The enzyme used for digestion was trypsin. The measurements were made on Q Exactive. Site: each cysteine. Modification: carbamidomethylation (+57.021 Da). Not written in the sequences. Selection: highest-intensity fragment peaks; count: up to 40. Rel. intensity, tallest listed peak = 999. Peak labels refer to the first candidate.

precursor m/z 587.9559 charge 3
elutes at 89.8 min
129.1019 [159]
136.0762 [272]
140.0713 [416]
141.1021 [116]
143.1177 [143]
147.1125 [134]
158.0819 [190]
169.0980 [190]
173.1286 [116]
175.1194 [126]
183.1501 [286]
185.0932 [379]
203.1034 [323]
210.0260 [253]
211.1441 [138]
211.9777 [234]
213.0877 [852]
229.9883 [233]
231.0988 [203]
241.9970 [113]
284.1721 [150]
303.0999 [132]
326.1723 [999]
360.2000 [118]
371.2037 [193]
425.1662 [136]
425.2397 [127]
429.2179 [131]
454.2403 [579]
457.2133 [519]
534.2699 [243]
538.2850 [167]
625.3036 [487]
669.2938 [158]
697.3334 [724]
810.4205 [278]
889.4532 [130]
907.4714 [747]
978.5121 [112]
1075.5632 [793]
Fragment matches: 129.1019 [y1-H2O] | 136.0762 [Y immonium] | 141.1021 [PA-CO internal] | 147.1125 [y1] | 169.0980 [PA internal] | 183.1501 [PI-CO internal] | 203.1034 [a2] | 211.1441 [PI internal] | 213.0877 [b2-H2O] | 231.0988 [b2] | 284.1721 [y2] | 326.1723 [PDL internal] | 371.2037 [y3] | 425.1662 [b4-H2O] | 454.2403 [y7^2+] | 457.2133 [PDLM internal] | 534.2699 [y4] | 538.2850 [y9^2+] | 625.3036 [PDLMPA internal] | 669.2938 [b6-H2O] | 697.3334 [y5] | 810.4205 [y6] | 889.4532 [y7-H2O] | 907.4714 [y7] | 978.5121 [y8] | 1075.5632 [y9]
Peptide call: ETPDLMPAPIYYSHK [99%]
Modified residues: none
Elemental formula: C81H120N18O24S
Theoretical neutral mass: 1760.8444 Da
Error: +0.9 ppm
Measured neutral mass: 1760.846 Da